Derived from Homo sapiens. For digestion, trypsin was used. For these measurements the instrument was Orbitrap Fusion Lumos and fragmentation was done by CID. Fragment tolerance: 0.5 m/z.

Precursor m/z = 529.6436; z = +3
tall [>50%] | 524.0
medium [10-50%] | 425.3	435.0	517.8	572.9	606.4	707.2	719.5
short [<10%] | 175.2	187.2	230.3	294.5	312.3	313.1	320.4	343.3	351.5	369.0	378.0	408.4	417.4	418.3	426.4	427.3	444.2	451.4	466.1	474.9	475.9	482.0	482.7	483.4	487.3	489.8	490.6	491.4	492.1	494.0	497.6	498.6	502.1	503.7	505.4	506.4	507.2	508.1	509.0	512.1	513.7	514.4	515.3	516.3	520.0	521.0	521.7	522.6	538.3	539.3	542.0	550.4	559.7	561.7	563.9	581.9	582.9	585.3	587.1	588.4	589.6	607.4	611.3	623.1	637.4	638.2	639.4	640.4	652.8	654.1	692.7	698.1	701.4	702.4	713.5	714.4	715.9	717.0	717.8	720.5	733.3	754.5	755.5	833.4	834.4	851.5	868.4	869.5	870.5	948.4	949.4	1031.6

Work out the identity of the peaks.
ion	m/z
y1	175.2
y2	312.3
y3	425.3
y4	538.3
y5	639.4
y5^2	320.4
y6	754.5
y7	868.4
y7^2	435.0
y8^2	491.4
b2	505.4
b3	606.4
b4	719.5
b5	833.4
b5^2	417.4
b6^2	474.9
b10^2	707.2
b3-H2O	588.4
b8-H2O^2	572.9
p-H2O^3	524.0
y3 M+1	426.4
b2 M+1	506.4
y4 M+1	539.3
b3 M+1	607.4
y5 M+1	640.4
b4 M+1	720.5
y6 M+1	755.5
y7 M+1	869.5

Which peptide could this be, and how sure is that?
(+304.21)-SLTLNDTLLHR (99%)

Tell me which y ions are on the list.
y1, y2, y3, y4, y5, y6, y7 and y8.